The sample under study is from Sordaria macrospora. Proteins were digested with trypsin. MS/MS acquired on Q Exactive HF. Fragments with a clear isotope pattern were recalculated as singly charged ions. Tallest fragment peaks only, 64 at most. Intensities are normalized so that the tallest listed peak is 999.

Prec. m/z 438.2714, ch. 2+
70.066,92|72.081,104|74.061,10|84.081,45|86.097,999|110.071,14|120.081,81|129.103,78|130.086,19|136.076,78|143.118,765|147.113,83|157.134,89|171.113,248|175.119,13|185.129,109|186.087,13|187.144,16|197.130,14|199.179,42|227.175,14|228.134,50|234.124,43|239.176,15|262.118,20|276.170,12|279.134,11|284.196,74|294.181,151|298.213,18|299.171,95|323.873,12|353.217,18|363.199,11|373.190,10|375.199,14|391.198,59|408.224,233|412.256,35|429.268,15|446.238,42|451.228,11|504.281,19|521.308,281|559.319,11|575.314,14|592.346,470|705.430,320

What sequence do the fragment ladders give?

The precursor sits at m/z 438.2714 with charge 2+, so the neutral mass is 874.528 Da.

y-ion ladder, read starting at the C-terminus, from H2O plus a proton (19.018):
y1 147.113: +128.095 = K
y2 294.181: +147.068 = F
y3 408.224: +114.043 = N
y4 521.308: +113.084 = L/I
y5 592.346: +71.038 = A
y6 705.430: +113.084 = L/I
Gap between the last y ion and the whole peptide (MH+): 170.11 = perhaps A + V, or G + L/I (order unknown)

b ladder from the N-terminus, baseline proton = 1.007:
b2 171.113: +170.106 = perhaps A + V, or G + L/I (order unknown)
b3 284.196: +113.083 = L/I

Partial sequence: {170.106}LALNFK. I and L are not distinguished.

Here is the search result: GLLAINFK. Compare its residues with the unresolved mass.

- GL: calculated 170.106, observed 170.106
Its calculated mass is 874.528 Da, and the precursor gives 874.528.

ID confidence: secure
Fragment ions: y1+ at 147.113, y2+ at 294.181, y3+ at 408.224, y4+ at 521.308, y5+ at 592.346, y6+ at 705.430, y6++ at 353.217, b2+ at 171.113, b3+ at 284.196, y1-H2O+ at 129.103, y1-NH3+ at 130.086, y2-H2O+ at 276.170, y3-NH3+ at 391.198, y4-NH3+ at 504.281, y5-NH3+ at 575.314, a2+ at 143.118, p-H2O++ at 429.268, int(LA-CO) at 157.134, int(LA) at 185.129, int(LL-CO) at 199.179, int(LL) at 227.175, int(IN) at 228.134, int(NF-CO) at 234.124, int(NF) at 262.118, int(LLA) at 298.213, int(AIN) at 299.171, int(LAIN) at 412.256, int(AINF) at 446.238, imm K-NH3 at 84.081, imm L/I at 86.097, imm F at 120.081